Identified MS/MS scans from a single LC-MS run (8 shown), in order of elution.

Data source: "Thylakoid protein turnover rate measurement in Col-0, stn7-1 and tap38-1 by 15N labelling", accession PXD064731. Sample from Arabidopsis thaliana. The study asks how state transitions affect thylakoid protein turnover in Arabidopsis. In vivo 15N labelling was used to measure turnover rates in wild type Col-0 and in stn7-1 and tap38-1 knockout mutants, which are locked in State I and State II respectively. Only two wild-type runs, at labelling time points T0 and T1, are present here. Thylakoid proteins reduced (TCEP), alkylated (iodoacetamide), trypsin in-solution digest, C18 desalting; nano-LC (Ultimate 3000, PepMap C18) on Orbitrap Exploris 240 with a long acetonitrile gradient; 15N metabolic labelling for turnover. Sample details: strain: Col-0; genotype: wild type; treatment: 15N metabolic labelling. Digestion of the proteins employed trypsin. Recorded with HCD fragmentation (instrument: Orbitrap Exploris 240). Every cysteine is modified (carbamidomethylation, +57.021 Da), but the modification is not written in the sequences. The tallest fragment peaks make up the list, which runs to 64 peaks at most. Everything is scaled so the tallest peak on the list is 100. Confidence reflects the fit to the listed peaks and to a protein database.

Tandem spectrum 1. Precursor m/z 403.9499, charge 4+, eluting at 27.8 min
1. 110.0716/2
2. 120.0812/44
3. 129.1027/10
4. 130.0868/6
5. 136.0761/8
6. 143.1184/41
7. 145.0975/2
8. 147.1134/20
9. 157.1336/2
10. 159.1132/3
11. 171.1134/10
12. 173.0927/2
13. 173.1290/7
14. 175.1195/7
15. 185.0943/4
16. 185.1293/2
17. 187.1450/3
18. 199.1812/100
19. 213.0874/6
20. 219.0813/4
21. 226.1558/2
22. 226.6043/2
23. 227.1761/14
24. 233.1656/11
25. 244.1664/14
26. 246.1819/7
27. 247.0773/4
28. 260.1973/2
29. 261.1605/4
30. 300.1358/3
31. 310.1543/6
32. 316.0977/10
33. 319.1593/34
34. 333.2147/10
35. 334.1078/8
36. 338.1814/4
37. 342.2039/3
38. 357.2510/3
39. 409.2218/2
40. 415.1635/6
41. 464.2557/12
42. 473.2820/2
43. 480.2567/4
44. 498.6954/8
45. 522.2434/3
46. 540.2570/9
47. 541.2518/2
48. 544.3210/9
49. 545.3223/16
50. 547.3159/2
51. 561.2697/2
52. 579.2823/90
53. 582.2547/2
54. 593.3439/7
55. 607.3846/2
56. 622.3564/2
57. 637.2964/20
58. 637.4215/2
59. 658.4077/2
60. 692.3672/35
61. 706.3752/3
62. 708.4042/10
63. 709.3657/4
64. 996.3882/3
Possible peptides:
* GSHYHPDSDLFLPK 0.90
Mods: none
Elemental formula: C74H105N19O22
Backbone bonds with an ion: 4 of 13
Neutral mass: 1611.770 Da
Assignments: 110.0716 -> imm H; 120.0812 -> imm F; 129.1027 -> y(1)-H2O; 130.0868 -> y(1)-NH3; 136.0761 -> imm Y; 147.1134 -> y(1); 226.1558 -> y(2)-H2O; 244.1664 -> y(2); 357.2510 -> y(3); 498.6954 -> b(9)²⁺; 996.3882 -> b(9)
Probable second peptide in the scan: LIDMSVK [z=2] - 227.1761 -> b(2); 246.1819 -> y(2); 333.2147 -> y(3); 342.2039 -> b(3); 464.2557 -> y(4); 579.2823 -> y(5); 692.3672 -> y(6)

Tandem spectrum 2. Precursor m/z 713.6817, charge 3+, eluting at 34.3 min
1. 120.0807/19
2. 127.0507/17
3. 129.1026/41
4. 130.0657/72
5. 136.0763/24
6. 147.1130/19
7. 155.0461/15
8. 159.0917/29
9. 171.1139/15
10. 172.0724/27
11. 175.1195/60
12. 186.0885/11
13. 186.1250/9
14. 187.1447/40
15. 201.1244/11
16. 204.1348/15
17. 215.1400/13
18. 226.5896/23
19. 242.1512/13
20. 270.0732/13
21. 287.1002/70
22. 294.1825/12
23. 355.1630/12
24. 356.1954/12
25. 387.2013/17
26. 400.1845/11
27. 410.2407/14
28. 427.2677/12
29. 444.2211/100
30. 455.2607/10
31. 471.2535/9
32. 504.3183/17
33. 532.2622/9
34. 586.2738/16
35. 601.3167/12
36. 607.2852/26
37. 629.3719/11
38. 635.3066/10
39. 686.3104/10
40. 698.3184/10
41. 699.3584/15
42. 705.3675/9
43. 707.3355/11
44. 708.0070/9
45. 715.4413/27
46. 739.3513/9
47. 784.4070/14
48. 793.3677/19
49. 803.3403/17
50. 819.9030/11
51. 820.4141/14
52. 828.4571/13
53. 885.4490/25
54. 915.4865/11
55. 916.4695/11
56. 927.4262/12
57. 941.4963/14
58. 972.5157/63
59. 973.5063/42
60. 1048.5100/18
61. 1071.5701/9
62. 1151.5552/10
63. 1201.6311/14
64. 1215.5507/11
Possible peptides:
* ERVEDGKNYYTFEYGLR 0.90
Mods: none
Elemental formula: C96H139N25O31
Backbone bonds with an ion: 5 of 16
Neutral mass: 2138.023 Da
Assignments: 120.0807 -> imm F; 136.0763 -> imm Y; 175.1195 -> y(1); 686.3104 -> b(6); 708.0070 -> precursor-NH3³⁺; 784.4070 -> y(6); 885.4490 -> y(7); 1048.5100 -> y(8)

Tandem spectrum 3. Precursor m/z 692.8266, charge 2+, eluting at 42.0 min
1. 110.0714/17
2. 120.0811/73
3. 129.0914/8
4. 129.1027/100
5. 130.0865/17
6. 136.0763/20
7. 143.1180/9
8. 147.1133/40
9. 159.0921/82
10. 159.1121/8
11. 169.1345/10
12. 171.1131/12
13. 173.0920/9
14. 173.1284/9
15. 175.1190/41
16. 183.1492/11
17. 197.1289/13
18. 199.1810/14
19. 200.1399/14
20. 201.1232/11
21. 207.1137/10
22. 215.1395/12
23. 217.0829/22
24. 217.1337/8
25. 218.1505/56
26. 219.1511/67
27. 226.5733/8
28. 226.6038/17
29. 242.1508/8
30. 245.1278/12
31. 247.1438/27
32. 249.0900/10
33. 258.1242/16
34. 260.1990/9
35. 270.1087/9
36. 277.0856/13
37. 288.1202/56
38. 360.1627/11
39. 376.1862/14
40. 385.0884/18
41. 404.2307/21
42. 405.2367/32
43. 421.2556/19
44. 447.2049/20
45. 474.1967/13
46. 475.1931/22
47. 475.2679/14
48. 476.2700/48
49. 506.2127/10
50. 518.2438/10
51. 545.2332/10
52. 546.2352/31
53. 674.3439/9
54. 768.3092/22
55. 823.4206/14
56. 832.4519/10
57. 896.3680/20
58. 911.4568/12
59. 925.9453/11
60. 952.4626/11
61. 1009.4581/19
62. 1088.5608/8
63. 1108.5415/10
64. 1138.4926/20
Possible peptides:
* FVELQFDNCGR 0.99
Mods: only the fixed ones
Elemental formula: C60H89N17O19S
Backbone bonds with an ion: 6 of 10
Neutral mass: 1383.639 Da
Assignments: 120.0811 -> imm F; 175.1190 -> y(1); 219.1511 -> a(2); 247.1438 -> b(2); 376.1862 -> b(3); 506.2127 -> y(4); 768.3092 -> y(6); 896.3680 -> y(7); 1009.4581 -> y(8); 1138.4926 -> y(9)

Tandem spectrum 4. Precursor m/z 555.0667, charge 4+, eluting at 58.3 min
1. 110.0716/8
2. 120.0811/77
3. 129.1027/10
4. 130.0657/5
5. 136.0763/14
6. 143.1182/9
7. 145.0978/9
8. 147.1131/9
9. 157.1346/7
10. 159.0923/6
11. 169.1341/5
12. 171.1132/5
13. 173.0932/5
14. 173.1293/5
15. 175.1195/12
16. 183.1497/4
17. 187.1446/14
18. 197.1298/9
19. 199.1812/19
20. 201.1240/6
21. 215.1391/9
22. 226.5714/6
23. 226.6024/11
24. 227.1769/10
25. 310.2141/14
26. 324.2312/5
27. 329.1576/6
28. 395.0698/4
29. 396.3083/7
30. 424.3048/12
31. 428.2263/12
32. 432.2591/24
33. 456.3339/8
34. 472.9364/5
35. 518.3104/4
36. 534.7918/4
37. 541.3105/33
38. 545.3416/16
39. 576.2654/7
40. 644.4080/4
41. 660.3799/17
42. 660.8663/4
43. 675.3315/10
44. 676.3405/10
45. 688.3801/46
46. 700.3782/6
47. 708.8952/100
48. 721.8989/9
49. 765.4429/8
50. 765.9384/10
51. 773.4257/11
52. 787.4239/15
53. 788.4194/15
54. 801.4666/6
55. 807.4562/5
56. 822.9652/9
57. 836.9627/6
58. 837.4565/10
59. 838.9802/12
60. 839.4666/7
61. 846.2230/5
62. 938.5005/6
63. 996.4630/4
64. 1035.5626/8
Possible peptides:
* RGDVLFLPQRPYMVLGSLR 0.99
Mods: none
Elemental formula: C101H165N29O25S
Backbone bonds with an ion: 12 of 18
Neutral mass: 2216.238 Da
Assignments: 120.0811 -> imm F; 136.0763 -> imm Y; 143.1182 -> internal LG-CO; 171.1132 -> internal LG; 173.1293 -> internal SL-CO; 175.1195 -> y(1); 201.1240 -> internal SL; 329.1576 -> b(3); 428.2263 -> b(4); 432.2591 -> y(4); 472.9364 -> y(12)³⁺; 541.3105 -> b(5); 545.3416 -> y(5); 644.4080 -> y(6); 688.3801 -> b(6); 700.3782 -> y(12)-NH3²⁺; 708.8952 -> y(12)²⁺; 721.8989 -> b(12)²⁺; 765.4429 -> y(13)²⁺; 765.9384 -> y(13)²⁺ 13C; 787.4239 -> b(13)²⁺; 801.4666 -> b(7); 836.9627 -> b(14)²⁺; 838.9802 -> y(14)²⁺; 938.5005 -> y(8); 1035.5626 -> y(9)

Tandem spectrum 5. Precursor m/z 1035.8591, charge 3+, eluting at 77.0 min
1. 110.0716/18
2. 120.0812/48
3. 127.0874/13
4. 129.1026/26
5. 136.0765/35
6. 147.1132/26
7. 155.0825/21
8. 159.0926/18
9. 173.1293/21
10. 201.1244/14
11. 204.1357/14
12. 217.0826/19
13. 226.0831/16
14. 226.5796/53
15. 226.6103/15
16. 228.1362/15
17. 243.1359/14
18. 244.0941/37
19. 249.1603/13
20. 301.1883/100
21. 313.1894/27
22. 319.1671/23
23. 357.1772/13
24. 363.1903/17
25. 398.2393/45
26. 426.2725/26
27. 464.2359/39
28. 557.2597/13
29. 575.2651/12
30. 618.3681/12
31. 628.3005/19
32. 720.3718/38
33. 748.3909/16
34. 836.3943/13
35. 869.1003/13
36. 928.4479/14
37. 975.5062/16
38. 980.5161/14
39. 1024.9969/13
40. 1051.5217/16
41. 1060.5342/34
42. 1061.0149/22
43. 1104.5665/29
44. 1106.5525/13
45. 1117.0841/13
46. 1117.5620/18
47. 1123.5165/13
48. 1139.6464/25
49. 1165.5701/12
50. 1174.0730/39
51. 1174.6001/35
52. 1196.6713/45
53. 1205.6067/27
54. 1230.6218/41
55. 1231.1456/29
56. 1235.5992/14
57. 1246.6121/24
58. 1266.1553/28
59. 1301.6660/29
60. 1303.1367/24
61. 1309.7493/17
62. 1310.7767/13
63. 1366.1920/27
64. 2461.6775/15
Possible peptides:
* SSSLEAALNIATENEKELTENLNAVTSEK 0.99
Mods: none
Elemental formula: C129H217N35O53
Backbone bonds with an ion: 15 of 28
Neutral mass: 3104.555 Da
Assignments: 129.1026 -> y(1)-H2O; 147.1132 -> y(1); 244.0941 -> b(3)-H2O; 357.1772 -> b(4)-H2O; 363.1903 -> y(3); 398.2393 -> internal LNAV; 464.2359 -> y(4); 557.2597 -> b(6)-H2O; 575.2651 -> b(6); 628.3005 -> b(7)-H2O; 748.3909 -> y(7); 975.5062 -> y(9); 1024.9969 -> y(18)²⁺; 1051.5217 -> y(19)-H2O²⁺; 1060.5342 -> y(19)²⁺; 1104.5665 -> y(10); 1117.0841 -> y(20)²⁺; 1165.5701 -> y(21)-NH3²⁺; 1174.0730 -> y(21)²⁺; 1205.6067 -> y(11); 1230.6218 -> y(22)²⁺; 1266.1553 -> y(23)²⁺; 1301.6660 -> y(24)²⁺; 1366.1920 -> y(25)²⁺

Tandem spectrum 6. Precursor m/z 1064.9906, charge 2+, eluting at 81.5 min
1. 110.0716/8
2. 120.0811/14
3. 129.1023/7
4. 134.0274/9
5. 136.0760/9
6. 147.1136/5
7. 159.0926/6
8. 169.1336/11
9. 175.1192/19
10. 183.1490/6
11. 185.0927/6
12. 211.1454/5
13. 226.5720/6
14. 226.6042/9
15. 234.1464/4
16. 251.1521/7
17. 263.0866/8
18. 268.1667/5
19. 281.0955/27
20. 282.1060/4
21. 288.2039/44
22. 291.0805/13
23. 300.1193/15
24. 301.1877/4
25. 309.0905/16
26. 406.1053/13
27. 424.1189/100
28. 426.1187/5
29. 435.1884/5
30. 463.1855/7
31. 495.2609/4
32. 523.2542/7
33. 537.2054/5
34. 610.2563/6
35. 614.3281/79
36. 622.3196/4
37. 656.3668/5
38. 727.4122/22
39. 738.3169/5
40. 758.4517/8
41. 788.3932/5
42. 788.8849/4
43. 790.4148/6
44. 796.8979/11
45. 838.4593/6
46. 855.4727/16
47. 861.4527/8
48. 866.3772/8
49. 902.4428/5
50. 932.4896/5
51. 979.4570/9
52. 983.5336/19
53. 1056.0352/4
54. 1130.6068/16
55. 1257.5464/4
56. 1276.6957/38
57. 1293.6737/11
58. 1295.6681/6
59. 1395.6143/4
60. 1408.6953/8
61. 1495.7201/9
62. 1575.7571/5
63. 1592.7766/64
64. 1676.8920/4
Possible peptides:
* CFDLPSDYFQQLPNDLR picked at isotope +1 0.90
Mods: only the fixed ones
Elemental formula: C95H138N24O30S
Backbone bonds with an ion: 11 of 16
Neutral mass: 2127.967 Da (M+1 peak)
Assignments: 120.0811 -> imm F; 136.0760 -> imm Y; 175.1192 -> y(1); 183.1490 -> internal LP-CO; 185.0927 -> internal PS; 211.1454 -> internal LP; 288.2039 -> y(2); 300.1193 -> internal PSD; 463.1855 -> internal PSDY; 610.2563 -> internal PSDYF; 614.3281 -> y(5); 727.4122 -> y(6); 738.3169 -> internal PSDYFQ; 796.8979 -> y(13)²⁺; 855.4727 -> y(7); 902.4428 -> y(15)-NH3²⁺; 983.5336 -> y(8); 1130.6068 -> y(9); 1293.6737 -> y(10); 1408.6953 -> y(11); 1495.7201 -> y(12); 1575.7571 -> y(13)-NH3; 1592.7766 -> y(13)

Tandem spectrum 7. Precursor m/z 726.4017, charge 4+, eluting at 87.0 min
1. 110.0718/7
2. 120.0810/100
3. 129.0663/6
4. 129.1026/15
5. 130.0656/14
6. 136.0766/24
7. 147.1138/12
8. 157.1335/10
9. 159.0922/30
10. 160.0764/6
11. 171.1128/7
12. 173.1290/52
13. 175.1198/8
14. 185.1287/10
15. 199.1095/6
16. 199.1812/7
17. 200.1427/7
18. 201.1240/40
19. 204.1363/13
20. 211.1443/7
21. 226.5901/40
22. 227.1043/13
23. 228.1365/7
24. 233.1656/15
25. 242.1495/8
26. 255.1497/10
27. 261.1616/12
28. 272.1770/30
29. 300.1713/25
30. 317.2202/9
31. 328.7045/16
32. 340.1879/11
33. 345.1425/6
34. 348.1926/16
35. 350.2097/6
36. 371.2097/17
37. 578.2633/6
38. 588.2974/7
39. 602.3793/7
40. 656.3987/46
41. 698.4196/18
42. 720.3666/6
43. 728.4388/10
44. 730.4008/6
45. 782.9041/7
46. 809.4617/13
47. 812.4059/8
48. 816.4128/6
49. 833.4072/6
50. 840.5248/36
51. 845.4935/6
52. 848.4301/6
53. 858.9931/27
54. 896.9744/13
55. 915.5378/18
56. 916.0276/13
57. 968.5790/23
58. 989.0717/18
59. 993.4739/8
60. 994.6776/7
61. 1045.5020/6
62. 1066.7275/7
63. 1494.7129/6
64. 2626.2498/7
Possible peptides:
* WLAYGEIINGRFAMLGAAGAIAPEILGK 0.90
Mods: none
Elemental formula: C135H212N34O35S
Backbone bonds with an ion: 10 of 27
Neutral mass: 2901.578 Da
Assignments: 120.0810 -> imm F; 129.0663 -> internal GA; 129.1026 -> y(1)-H2O; 136.0766 -> imm Y; 147.1138 -> y(1); 157.1335 -> internal LA-CO; 159.0922 -> imm W; 171.1128 -> internal LG; 185.1287 -> internal LA; 199.1095 -> internal PE-CO; 200.1427 -> internal IN-CO; 204.1363 -> y(2); 227.1043 -> internal PE; 228.1365 -> internal IN; 242.1495 -> internal LGA; 272.1770 -> a(2); 300.1713 -> b(2); 317.2202 -> y(3); 328.7045 -> y(6)²⁺; 340.1879 -> internal PEI; 348.1926 -> internal LAY; 371.2097 -> b(3); 656.3987 -> y(6); 833.4072 -> b(7); 840.5248 -> y(8); 896.9744 -> b(16)²⁺; 968.5790 -> y(10)

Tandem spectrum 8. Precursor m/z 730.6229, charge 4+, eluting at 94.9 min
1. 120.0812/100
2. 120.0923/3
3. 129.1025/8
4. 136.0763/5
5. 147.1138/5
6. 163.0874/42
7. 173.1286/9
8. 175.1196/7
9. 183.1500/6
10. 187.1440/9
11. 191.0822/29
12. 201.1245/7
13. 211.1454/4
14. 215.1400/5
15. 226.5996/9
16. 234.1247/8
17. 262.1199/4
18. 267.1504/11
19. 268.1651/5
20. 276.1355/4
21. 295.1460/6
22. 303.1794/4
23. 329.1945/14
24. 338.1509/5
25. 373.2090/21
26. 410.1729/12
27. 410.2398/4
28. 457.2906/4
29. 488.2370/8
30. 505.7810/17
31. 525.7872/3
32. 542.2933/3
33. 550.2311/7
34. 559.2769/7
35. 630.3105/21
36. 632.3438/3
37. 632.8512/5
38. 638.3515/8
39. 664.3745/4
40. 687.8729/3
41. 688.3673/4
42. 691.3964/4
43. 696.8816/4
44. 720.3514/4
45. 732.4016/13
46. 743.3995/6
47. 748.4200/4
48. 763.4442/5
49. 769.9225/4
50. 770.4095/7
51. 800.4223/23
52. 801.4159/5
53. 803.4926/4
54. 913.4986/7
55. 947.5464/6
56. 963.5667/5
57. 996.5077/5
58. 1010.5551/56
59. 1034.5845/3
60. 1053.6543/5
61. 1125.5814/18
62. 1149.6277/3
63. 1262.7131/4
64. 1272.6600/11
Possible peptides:
* TLNNVFSELDTFFQNVLDDHIKPGR 0.90
Mods: none
Elemental formula: C131H199N35O41
Backbone bonds with an ion: 9 of 24
Neutral mass: 2918.462 Da
Assignments: 120.0812 -> imm F; 175.1196 -> y(1); 187.1440 -> a(2); 215.1400 -> b(2); 329.1945 -> y(3); 457.2906 -> y(4); 525.7872 -> y(9)²⁺; 542.2933 -> b(5); 632.3438 -> y(11)²⁺; 632.8512 -> y(11)²⁺ 13C; 687.8729 -> y(12)-NH3²⁺; 769.9225 -> y(13)²⁺; 1149.6277 -> y(10)